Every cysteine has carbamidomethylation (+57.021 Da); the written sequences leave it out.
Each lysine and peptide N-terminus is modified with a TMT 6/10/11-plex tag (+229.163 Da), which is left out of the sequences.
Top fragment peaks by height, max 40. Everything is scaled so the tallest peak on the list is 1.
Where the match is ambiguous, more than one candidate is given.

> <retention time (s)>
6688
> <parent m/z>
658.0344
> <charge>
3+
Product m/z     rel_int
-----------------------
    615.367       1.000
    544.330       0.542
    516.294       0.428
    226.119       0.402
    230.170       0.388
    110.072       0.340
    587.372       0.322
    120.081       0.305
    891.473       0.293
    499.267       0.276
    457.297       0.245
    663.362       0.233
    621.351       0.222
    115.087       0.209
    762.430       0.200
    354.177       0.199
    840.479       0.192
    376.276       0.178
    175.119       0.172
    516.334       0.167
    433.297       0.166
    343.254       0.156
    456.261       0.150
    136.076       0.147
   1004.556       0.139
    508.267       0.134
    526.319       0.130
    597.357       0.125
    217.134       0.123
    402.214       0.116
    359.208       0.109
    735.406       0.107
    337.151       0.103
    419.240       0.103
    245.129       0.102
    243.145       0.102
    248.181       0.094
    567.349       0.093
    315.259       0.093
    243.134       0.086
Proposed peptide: INSAPQQIEVFPPFR
Est. probability: 0.99
Alternative assignments: none
Molecular formula: C89[13C]4H143N22[15N]O24; Monoisotopic mass: 1971.0781 Da; Mass error: +1.7 ppm; Explained intensity: 75%; Source protein: Nuclear pore membrane glycoprotein 210 (NUP210, Q8TEM1); Position in protein: 1068-1082; Order not fixed by the main ion series: P5-Q6, P13-F14
Marked peaks:
imm F: 120.081
y1: 175.119
int FP-28: 217.134
int PQ: 226.119
cleaved tag: 230.170
int IE: 243.134
int FP: 245.129
a1: 315.259
b1: 343.254
int PQQ: 354.177
y3-17: 402.214
y3: 419.240
b2: 457.297
y4-17: 499.267
y4: 516.294
a3: 516.334
b3-18: 526.319
b3: 544.330
a4: 587.372
b4-18: 597.357
b4: 615.367
y5: 663.362
y6: 762.430
b6: 840.479
y7: 891.473
y8: 1004.556

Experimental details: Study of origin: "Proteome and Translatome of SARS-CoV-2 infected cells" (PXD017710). The analysed material came from Homo sapiens. Sample details: run type: fraction series; material: cells; fraction: 6. Digestion protease: trypsin. Fragment spectra were generated by HCD and measured on Q Exactive HF.